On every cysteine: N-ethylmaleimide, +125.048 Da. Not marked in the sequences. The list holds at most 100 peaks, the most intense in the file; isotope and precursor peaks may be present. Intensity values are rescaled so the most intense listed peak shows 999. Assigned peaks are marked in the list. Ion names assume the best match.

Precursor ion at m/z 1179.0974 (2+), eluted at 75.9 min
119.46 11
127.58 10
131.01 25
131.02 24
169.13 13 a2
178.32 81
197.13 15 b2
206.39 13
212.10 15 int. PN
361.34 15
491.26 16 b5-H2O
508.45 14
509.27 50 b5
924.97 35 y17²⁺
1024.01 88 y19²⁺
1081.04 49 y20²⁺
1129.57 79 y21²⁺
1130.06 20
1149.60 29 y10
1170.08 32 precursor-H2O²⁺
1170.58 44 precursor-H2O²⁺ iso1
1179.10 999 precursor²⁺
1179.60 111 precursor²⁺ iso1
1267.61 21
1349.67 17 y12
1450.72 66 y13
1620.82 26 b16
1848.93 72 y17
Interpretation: VPNPTPMGITAENLANQYGITR
Confidence: very likely, 90%
Other candidates: none in contention
Monoisotopic mass: 2356.1845 Da; Precursor mass error: -1.8 ppm; Backbone bonds with an ion: 8 of 21

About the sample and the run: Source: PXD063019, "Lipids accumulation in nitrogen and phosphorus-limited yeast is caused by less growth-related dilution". Species listed for the study: Yarrowia lipolytica and Rhodotorula toruloides. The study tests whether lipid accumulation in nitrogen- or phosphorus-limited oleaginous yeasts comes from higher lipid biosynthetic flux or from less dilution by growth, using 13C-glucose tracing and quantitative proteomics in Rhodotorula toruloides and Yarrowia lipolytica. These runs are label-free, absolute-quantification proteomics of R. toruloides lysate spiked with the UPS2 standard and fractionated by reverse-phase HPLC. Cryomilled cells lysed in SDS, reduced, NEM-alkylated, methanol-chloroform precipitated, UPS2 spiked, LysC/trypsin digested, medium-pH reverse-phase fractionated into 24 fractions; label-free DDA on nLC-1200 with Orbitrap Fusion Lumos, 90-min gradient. Conditions of this sample: strain: IFO0880; material: cells; method: label-free data-dependent acquisition, Orbitrap Fusion Lumos. Proteins were cut into peptides with trypsin. Ions fragmented via HCD.